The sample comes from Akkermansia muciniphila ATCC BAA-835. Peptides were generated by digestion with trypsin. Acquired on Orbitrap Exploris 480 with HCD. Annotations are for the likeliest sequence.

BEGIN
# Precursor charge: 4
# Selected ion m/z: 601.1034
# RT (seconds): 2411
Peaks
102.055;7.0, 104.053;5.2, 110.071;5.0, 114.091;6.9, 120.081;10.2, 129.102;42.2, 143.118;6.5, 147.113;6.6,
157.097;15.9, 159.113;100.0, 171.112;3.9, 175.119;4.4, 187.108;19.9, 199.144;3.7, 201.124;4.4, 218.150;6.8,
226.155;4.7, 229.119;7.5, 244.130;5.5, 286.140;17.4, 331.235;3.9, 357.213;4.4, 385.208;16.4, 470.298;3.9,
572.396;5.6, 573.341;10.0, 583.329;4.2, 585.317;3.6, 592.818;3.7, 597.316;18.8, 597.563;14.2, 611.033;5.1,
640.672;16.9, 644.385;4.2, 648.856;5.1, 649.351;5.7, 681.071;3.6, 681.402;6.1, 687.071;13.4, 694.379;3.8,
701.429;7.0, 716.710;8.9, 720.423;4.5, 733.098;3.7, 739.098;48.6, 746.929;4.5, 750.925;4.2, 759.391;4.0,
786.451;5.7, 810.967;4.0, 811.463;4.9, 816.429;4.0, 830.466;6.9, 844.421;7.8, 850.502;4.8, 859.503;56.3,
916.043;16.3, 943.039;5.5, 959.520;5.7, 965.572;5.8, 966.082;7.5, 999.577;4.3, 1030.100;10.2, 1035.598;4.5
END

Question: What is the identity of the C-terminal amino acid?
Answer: K, that is, lysine.

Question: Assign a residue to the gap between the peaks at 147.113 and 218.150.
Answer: Observed difference: 71.037. Matching residue: alanine (A). Residue mass: 71.037.

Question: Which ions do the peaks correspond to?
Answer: y1 at 147.11 | y2 at 218.15 | y3 at 331.24 | y13++ at 746.93 | y14++ at 810.97 | y15++ at 859.50 | y15+++ at 573.34 | y16++ at 916.04 | y16+++ at 611.03 | y17++ at 965.57 | y18++ at 1030.10 | y18+++ at 687.07 | y20+++ at 739.10 | b2 at 187.11 | b3 at 244.13 | y1-H2O at 129.10 | y2-NH3 at 201.12 | y15-H2O++ at 850.50 | a2 at 159.11 | internal VA-CO at 143.12 | internal VG at 157.10 | internal VA at 171.11 | internal PK at 226.16 | internal VE at 229.12 | internal GVE at 286.14 | internal VGVE at 385.21 | immonium E at 102.06 | immonium H at 110.07 | y14++ iso1 at 811.46 | y17++ iso1 at 966.08

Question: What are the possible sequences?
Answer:
1. SVGVEVLPKVLDEEVARLHLAK, probability 0.99

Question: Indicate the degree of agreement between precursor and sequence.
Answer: The theoretical value, m/z 601.1008, yields a relative error of +4.3 ppm.

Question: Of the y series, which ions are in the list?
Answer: y1, y2, y3, y13, y14, y15, y16, y17, y18 and y20.

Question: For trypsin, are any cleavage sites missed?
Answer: After K9 and R17; 2 in total.

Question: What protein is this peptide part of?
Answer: Adenosylhomocysteinase (ahcY, B2UR10), residues 419 to 440.